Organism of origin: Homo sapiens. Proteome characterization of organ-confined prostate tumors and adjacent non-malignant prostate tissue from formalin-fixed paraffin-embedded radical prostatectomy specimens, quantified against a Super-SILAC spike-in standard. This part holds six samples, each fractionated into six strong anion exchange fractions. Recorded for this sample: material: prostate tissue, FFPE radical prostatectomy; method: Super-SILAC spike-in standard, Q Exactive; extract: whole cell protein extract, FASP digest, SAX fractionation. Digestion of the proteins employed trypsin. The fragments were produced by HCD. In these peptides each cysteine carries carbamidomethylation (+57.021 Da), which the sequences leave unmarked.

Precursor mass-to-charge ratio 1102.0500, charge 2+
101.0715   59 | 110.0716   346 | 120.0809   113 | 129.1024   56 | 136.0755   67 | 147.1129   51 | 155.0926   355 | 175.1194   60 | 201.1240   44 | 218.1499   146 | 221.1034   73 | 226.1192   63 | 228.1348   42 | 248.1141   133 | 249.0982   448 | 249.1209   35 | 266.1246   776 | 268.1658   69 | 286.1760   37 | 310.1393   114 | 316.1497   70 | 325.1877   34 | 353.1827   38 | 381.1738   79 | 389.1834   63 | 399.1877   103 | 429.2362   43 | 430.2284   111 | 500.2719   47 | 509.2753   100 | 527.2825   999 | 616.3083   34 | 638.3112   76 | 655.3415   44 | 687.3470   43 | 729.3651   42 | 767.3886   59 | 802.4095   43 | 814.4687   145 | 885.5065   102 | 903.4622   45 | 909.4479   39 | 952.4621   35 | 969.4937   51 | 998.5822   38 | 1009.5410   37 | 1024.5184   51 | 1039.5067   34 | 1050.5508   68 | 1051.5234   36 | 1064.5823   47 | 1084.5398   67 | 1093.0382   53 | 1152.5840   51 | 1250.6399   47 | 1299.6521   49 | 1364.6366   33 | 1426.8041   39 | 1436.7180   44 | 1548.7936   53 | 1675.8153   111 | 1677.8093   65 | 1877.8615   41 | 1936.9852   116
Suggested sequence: HQPYQLNASLFTFQPPDAK as its M+1 isotope
ID confidence: 0.90
Calculated monoisotopic mass: 2201.0906 Da
Share of listed intensity explained: 73%
Bond coverage: 13 of 18
Protein's organism: Homo sapiens
Observed mass: 2202.085 Da (M+1 peak)
Residues whose order the peaks leave open: H1-Q2, P3-Q5, N7-A8, P16-D17
Fragment matches:
- 147.1129: y1
- 218.1499: y2
- 430.2284: y4
- 527.2825: y5
- 655.3415: y6
- 802.4095: y7
- 903.4622: y8
- 1250.6399: y11
- 1548.7936: y14
- 1936.9852: y17
- 266.1246: b2
- 767.3886: b6
- 952.4621: b8
- 1039.5067: b9
- 1152.5840: b10
- 1299.6521: b11
- 1675.8153: b14
- 129.1024: y1-H2O
- 201.1240: y2-NH3
- 316.1497: y3-NH3
- 509.2753: y5-H2O
- 638.3112: y6-NH3
- 1024.5184: y18-NH3(2+)
- 248.1141: b2-H2O
- 249.0982: b2-NH3
- 1093.0382: precursor-NH3(2+)
- 226.1192: internal-QP
- 228.1348: internal-LN
- 310.1393: internal-PPD
- 381.1738: internal-PPDA
- 389.1834: internal-QPY
- 616.3083: internal-PYQLN
- 687.3470: internal-PYQLNA
- 101.0715: imm(Q)
- 110.0716: imm(H)
- 120.0809: imm(F)
- 136.0755: imm(Y)